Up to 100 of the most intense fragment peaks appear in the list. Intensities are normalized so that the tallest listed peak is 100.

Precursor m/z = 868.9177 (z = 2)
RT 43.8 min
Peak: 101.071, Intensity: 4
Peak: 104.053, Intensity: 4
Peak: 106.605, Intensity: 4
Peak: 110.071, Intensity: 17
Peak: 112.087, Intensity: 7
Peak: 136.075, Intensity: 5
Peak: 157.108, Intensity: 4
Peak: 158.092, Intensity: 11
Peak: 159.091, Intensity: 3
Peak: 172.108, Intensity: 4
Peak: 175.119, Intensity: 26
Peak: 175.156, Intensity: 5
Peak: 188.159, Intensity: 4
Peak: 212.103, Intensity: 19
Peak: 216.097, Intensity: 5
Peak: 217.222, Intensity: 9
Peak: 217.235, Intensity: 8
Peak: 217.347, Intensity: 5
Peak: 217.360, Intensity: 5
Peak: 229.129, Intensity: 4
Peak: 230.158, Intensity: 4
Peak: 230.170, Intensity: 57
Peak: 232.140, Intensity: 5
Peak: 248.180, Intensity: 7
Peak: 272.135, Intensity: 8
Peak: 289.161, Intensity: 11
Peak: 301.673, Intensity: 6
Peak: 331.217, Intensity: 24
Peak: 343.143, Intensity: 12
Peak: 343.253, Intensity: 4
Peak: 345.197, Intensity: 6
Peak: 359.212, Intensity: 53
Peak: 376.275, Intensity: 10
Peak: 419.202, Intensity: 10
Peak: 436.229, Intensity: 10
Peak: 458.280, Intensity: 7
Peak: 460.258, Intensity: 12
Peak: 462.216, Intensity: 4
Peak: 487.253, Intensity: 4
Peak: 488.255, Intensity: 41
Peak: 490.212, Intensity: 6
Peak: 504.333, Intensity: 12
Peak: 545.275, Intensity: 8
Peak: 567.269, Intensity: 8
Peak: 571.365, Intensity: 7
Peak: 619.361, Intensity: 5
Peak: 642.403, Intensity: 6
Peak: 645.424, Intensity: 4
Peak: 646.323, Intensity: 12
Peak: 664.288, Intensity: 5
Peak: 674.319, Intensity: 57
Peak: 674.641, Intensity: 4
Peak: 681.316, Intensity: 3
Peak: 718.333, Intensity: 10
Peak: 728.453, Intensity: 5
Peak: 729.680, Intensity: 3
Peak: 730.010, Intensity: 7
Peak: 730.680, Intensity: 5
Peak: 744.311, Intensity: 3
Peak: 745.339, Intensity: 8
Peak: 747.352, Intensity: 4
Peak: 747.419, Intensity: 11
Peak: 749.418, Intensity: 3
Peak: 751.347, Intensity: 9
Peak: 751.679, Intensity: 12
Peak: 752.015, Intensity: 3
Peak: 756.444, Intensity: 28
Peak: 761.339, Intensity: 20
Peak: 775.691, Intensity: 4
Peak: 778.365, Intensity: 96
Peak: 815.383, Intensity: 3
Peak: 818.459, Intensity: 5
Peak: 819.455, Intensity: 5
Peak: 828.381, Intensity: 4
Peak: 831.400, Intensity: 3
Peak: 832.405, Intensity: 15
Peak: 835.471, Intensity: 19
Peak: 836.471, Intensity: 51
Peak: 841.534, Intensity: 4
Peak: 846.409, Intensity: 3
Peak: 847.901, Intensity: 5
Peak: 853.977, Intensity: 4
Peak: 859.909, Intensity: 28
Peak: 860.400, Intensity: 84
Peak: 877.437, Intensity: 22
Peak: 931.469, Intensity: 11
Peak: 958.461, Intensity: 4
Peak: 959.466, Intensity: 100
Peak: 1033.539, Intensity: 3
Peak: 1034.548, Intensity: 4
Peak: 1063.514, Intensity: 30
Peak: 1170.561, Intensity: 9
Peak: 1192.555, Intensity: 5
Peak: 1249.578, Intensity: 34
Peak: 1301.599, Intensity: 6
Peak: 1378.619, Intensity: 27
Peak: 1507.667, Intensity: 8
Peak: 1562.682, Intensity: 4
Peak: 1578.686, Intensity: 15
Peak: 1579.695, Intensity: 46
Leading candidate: (tmt)-EEGEWVPNMFGGR (0.99)
Chemical formula: C74[13C]4H114N19[15N]O23S | Mass error: +1.0 ppm | Explained intensity: 66% | Backbone bonds with an ion: 12 of 12 | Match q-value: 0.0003 | Protein's organism: Oceanidesulfovibrio marinus | Measured neutral mass: 1735.821 Da | Order taken from the database: none
Peak identities: immonium M = 104.053, immonium R-NH3 = 112.087, y1-H2O = 157.108, y1-NH3 = 158.092, immonium W = 159.091, y1 = 175.119, int(PN) = 212.103, whole tag = 230.170, y2 = 232.140, y3-NH3 = 272.135, y3 = 289.161, a1 = 331.217, int(PNM) = 343.143, b1 = 359.212, y4-NH3 = 419.202, y4 = 436.229, a2 = 460.258, b2 = 488.255, int(PNMF) = 490.212, b3 = 545.275, y5 = 567.269, a4 = 646.323, y6-NH3 = 664.288, b4 = 674.319, y6 = 681.316, y7-NH3 = 761.339, y7 = 778.365, a5 = 832.405, prec-H2O^2+ = 859.909, b5 = 860.400, y8 = 877.437, a6 = 931.469, b6 = 959.466, y9 = 1063.514, b8 = 1170.561, y10 = 1192.555, y11 = 1249.578, b9 = 1301.599, y12 = 1378.619

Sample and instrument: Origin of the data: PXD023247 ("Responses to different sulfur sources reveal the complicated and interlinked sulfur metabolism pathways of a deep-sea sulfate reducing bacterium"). Species sampled: Oceanidesulfovibrio marinus. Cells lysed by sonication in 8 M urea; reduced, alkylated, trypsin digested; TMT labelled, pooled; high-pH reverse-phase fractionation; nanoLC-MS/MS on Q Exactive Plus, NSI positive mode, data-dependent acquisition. Recorded for this sample: run type: fraction series; strain: CS1; material: cells. Proteins were subjected to digestion with trypsin. Instrument: Q Exactive Plus; fragmentation: HCD.